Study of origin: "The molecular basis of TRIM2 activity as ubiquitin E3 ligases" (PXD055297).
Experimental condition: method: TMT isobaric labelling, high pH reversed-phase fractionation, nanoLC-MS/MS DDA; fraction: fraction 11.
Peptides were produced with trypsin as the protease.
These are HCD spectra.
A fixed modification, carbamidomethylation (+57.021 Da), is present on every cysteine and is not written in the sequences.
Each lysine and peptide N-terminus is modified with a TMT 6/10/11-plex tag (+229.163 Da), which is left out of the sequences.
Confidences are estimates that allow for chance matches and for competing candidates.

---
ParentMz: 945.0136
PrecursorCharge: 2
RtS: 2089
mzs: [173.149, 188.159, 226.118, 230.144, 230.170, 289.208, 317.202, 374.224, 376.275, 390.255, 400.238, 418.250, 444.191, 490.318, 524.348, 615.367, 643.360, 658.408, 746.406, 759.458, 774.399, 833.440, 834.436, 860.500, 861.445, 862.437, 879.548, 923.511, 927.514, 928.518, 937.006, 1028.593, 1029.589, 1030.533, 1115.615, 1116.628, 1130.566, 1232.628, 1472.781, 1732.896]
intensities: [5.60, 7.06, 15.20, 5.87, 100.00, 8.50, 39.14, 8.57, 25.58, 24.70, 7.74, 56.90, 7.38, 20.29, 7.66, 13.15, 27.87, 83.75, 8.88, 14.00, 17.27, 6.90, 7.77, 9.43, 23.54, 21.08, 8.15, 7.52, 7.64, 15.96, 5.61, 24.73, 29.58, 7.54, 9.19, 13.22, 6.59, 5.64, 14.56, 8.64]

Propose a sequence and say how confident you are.
STPQMSPATTPANK
Confidence: confident

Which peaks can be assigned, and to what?
mz,ion
376.275,y1 +K
490.318,y2 +N
658.408,y4 +PA
759.458,y5 +T
860.500,y6 +T
1028.593,y8 +PA
1115.615,y9 +S
317.202,b1 +S
418.250,b2 +T
643.360,b4 +PQ
774.399,b5 +M
1130.566,b9
400.238,b2-H2O
289.208,a1
390.255,a2
615.367,a4
746.406,a5
226.118,internal-PQ
444.191,internal-PQMS
230.170,tag ion
1029.589,y8 13C

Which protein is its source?
GTPase-activating protein and VPS9 domain-containing protein 1 (Gapvd1, Q6PAR5, Mus musculus), residues 461 to 474.

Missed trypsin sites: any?
Count: 0.